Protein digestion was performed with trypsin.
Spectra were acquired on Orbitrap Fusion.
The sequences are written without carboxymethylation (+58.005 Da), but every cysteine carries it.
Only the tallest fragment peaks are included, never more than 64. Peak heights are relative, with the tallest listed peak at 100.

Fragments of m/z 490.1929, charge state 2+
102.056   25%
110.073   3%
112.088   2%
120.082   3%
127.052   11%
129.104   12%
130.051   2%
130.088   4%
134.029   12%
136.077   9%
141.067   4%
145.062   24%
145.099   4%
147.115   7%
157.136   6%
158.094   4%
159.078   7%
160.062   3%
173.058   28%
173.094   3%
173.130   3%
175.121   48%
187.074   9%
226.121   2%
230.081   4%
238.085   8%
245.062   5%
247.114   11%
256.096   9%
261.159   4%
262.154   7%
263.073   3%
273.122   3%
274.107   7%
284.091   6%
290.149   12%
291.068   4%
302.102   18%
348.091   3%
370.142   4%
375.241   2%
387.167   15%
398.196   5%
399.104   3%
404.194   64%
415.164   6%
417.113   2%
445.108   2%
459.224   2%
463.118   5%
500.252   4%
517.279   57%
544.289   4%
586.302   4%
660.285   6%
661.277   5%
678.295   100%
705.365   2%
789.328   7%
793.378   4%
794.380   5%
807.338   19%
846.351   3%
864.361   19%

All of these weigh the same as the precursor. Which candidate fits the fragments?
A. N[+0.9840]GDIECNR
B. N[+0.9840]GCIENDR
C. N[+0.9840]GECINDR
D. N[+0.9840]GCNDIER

Answer: C
Looking at matched b and y ions, we get 4 for A, 6 for B, 10 for C and 4 for D.

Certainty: near certain, 99%
Fragment matches:
mz,ion
175.121,y1 +R
290.149,y2 +D
404.194,y3 +N
517.279,y4 +I
678.295,y5 +C
807.338,y6 +E
864.361,y7 +G
173.058,b2 +N[+0.9840]G
302.102,b3 +E
463.118,b4 +C
158.094,y1-NH3
273.122,y2-NH3
387.167,y3-NH3
500.252,y4-NH3
660.285,y5-H2O
789.328,y6-H2O
846.351,y7-H2O
284.091,b3-H2O
445.108,b4-H2O
145.062,a2
274.107,a3
159.078,int(GE-CO)
187.074,int(GE)
230.081,int(ND)
263.073,int(EC-CO)
291.068,int(EC)
348.091,int(GEC)
102.056,immonium E
112.088,immonium R-NH3